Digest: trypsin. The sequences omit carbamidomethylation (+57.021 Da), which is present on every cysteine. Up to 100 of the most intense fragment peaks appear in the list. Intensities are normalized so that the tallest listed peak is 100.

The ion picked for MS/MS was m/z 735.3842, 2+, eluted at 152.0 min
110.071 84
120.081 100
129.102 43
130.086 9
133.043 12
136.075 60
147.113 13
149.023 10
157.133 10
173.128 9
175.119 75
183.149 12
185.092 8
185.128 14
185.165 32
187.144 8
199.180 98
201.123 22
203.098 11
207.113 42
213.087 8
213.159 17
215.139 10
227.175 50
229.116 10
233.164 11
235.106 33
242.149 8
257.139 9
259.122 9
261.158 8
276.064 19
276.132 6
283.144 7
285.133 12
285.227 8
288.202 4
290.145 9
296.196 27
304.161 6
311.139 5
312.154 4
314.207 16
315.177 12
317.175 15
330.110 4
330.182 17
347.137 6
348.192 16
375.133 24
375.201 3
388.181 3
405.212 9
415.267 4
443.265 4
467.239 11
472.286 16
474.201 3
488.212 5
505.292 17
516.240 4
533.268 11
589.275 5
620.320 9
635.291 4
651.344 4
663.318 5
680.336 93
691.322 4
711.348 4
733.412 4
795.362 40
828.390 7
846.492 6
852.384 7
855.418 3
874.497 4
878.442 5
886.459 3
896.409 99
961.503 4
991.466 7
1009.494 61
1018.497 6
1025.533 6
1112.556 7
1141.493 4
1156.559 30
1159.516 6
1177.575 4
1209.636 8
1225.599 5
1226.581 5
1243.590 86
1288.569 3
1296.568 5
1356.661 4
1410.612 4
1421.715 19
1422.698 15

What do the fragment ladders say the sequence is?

At charge 2+, a precursor m/z of 735.3842 gives a neutral mass of 1468.754 Da.

y series from the C-terminal end, starting value H2O + H+ (19.018):
y1 175.119: +156.101 = R
y2 304.161: +129.042 = E
y3 405.212: +101.051 = T
y4 533.268: +128.056 = Q
y5 680.336: +147.068 = F
y6 795.362: +115.026 = D
y7 896.409: +101.047 = T
y8 1009.494: +113.085 = L/I
y9 1156.559: +147.065 = F
y10 1243.590: +87.031 = S
MH+ exceeds the last y ion by 226.17, corresponding to tentatively L/I + L/I

Start at 1.007 (a proton) and follow the b series from the N-terminus:
b2 227.175: +226.168 = tentatively L/I + L/I
b3 314.207: +87.032 = S

So far the sequence reads [226.168]SFLTDFQTER, with masses in place of the unread parts. L stands for leucine or isoleucine, which have the same mass.

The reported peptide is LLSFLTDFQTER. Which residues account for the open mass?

226.168 Da is LL, whose residues add up to 226.168.
The whole peptide comes to 1468.756 Da, against 1468.754 measured.

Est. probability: 99%
Identified fragments: 175.12 y1, 304.16 y2, 405.21 y3, 533.27 y4, 680.34 y5, 795.36 y6, 896.41 y7, 1009.49 y8, 1156.56 y9, 1243.59 y10, 227.18 b2, 314.21 b3, 388.18 y3-NH3, 516.24 y4-NH3, 296.20 b3-H2O, 443.27 b4-H2O, 199.18 a2, 173.13 int. LS-CO, 187.14 int. LT-CO, 201.12 int. LS, 207.11 int. SF-CO, 215.14 int. LT, 233.16 int. FL-CO, 235.11 int. SF, 261.16 int. FL, 276.13 int. FQ, 330.18 int. LSF-H2O, 348.19 int. LSF, 120.08 immonium F